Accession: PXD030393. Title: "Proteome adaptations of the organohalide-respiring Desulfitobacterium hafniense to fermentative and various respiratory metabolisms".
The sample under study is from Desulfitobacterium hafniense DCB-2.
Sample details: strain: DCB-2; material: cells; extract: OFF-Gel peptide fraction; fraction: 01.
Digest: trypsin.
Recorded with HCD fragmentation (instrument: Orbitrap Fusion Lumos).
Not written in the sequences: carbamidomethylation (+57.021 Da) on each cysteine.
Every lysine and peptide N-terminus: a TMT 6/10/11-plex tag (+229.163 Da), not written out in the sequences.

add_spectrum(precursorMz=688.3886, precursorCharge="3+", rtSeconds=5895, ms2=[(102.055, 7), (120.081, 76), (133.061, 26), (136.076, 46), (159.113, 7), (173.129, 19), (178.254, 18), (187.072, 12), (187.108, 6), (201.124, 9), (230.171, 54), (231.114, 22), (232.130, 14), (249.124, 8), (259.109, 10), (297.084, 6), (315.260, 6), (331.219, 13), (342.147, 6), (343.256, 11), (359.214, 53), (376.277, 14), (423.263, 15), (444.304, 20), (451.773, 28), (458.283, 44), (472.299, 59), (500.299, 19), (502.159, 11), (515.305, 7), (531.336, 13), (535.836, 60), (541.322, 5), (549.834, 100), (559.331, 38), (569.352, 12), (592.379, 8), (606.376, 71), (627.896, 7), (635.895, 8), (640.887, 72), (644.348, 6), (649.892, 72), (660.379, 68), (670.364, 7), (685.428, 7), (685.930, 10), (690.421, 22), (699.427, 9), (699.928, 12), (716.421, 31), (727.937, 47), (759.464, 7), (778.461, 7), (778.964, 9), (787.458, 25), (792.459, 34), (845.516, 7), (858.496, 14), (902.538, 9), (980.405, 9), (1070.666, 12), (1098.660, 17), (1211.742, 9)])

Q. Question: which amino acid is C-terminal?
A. N, asparagine.

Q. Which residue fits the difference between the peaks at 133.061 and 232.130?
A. They sit 99.069 apart, and that matches valine (V) (residue mass 99.068).

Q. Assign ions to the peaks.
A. 133.061 y1 +N, 232.130 y2 +V, 845.516 b3 +KEE, 423.263 b3++, 902.538 b4 +G, 451.773 b4++, 500.299 b5++ +P, 1098.660 b6 +V, 549.834 b6++, 1211.742 b7 +I, 606.376 b7++, 649.892 b8++ +S, 699.427 b9++ +V, 727.937 b10++ +G, 792.459 b11++ +E, 541.322 b6-NH3++, 640.887 b8-H2O++, 690.421 b9-H2O++, 1070.666 a6, 159.113 SV-CO internal, 173.129 IS-CO internal, 187.072 EG internal, 187.108 SV internal, 201.124 IS internal, 231.114 FT-H2O internal, 249.124 FT internal, 102.055 immonium E, 120.081 immonium F, 230.171 intact tag, 699.928 b9++ 13C

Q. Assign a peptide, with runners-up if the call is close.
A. KEEGPVISVGEFTVN
How sure: 0.99